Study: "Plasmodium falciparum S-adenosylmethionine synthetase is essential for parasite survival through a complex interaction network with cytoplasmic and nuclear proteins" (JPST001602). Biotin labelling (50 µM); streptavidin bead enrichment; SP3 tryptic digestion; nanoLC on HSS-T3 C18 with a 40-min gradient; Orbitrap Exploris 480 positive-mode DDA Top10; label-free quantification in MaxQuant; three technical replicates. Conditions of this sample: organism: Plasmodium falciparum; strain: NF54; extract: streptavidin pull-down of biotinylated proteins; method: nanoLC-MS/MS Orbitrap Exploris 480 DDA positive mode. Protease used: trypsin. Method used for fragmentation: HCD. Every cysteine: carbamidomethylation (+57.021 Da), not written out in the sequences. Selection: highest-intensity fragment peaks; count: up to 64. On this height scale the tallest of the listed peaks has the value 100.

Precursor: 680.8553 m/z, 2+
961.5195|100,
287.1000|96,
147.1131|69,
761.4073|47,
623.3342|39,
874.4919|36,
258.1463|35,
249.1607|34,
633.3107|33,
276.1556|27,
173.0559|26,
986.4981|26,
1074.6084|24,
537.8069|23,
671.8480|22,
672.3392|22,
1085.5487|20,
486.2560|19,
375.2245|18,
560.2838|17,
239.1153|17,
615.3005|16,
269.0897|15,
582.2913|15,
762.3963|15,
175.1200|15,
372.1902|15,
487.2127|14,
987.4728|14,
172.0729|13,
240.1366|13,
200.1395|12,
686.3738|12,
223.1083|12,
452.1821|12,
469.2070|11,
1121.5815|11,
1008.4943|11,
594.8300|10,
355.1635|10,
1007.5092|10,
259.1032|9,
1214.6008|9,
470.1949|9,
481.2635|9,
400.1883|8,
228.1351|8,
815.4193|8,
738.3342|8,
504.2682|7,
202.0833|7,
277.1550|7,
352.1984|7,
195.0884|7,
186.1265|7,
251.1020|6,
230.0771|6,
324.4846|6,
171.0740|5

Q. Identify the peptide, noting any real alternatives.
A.
1. DGNLSIKEEVEK (prob. 99%)

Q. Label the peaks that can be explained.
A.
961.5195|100 y8+,
287.1000|96 b3+,
147.1131|69 y1+,
761.4073|47 y6+,
623.3342|39 y11++,
874.4919|36 y7+,
258.1463|35 y2-H2O+,
249.1607|34 ?,
633.3107|33 y5+,
276.1556|27 y2+,
173.0559|26 b2+,
986.4981|26 ?,
1074.6084|24 y9+,
537.8069|23 y9++,
671.8480|22 parent-H2O++,
672.3392|22 parent-NH3++,
1085.5487|20 b10+,
486.2560|19 y4-H2O+,
375.2245|18 y3+,
560.2838|17 ?,
239.1153|17 ?,
615.3005|16 y5-H2O+,
269.0897|15 b3-H2O+,
582.2913|15 b6-H2O+,
762.3963|15 ?,
175.1200|15 ?,
372.1902|15 a4+,
487.2127|14 b5+,
987.4728|14 ?,
172.0729|13 internal-GN,
240.1366|13 ?,
200.1395|12 internal-NL-CO,
686.3738|12 ?,
223.1083|12 ?,
452.1821|12 ?,
469.2070|11 b5-H2O+,
1121.5815|11 ?,
1008.4943|11 ?,
594.8300|10 y10++,
355.1635|10 ?,
1007.5092|10 ?,
259.1032|9 a3+,
1214.6008|9 b11+,
470.1949|9 b5-NH3+,
481.2635|9 y8++,
400.1883|8 b4+,
228.1351|8 internal-NL,
815.4193|8 ?,
738.3342|8 ?,
504.2682|7 y4+,
202.0833|7 ?,
277.1550|7 ?,
352.1984|7 ?,
195.0884|7 ?,
186.1265|7 ?,
251.1020|6 ?,
230.0771|6 ?,
324.4846|6 ?,
171.0740|5 ?

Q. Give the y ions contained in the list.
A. y1, y2, y3, y4, y5, y6, y7, y8, y9, y10 and y11.

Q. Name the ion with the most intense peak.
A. The signal at m/z 961.5195 corresponds to y8+, namely the last 8 residues (SIKEEVEK), charge 1+.